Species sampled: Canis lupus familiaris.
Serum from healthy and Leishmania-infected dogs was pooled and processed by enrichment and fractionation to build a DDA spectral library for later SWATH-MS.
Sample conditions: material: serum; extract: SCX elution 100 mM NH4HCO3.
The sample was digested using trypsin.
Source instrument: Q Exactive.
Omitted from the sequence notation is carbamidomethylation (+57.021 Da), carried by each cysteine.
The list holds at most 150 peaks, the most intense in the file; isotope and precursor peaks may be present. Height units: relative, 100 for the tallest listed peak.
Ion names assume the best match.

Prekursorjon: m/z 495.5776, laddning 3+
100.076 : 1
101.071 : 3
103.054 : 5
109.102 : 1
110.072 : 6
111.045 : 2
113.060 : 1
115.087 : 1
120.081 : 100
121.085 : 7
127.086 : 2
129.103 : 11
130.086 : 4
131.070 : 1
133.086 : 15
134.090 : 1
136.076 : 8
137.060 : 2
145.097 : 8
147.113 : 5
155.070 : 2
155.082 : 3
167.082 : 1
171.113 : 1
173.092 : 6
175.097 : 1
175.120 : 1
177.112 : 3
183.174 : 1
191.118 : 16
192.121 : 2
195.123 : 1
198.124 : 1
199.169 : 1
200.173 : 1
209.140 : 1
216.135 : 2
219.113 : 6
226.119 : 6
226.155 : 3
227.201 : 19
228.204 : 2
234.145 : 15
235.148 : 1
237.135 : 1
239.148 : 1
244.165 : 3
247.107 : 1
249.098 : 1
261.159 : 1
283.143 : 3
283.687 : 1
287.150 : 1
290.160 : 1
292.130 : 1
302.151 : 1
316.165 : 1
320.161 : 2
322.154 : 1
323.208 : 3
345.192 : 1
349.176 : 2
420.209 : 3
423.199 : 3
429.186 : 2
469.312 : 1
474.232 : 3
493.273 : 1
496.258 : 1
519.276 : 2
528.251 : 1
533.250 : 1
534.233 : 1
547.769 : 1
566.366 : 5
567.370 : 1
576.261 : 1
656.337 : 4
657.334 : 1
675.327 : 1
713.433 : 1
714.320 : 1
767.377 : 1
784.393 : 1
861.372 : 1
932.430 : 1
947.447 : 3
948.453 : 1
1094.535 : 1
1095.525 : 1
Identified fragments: y1 at 147.11, y2 at 234.15, y3 at 349.18, y4 at 420.21, y5 at 519.28, y6 at 656.34, y7 at 784.39, y8^2 at 474.23, y9 at 1094.54, y9^2 at 547.77, b2 at 219.11, b3 at 320.16, y1-H2O at 129.10, y1-NH3 at 130.09, y2-H2O at 216.14, y7-NH3 at 767.38, b3-H2O at 302.15, a2 at 191.12, internal-AT-CO at 145.10, internal-AT-H2O at 155.08, internal-VA at 171.11, internal-AT at 173.09, internal-HV-CO at 209.14, internal-HV at 237.14, internal-YQ at 292.13, internal-HVAD at 423.20, internal-YQH at 429.19, internal-FYQH at 576.26, Q immonium at 101.07, H immonium at 110.07, F immonium at 120.08, Y immonium at 136.08, F immonium M+1 at 121.09, a2 M+1 at 192.12, y2 M+1 at 235.15, y6 M+1 at 657.33
Top candidate: FATAFYQHVADSK [0.99]
Mods: none; Bonds covered: 11 of 12; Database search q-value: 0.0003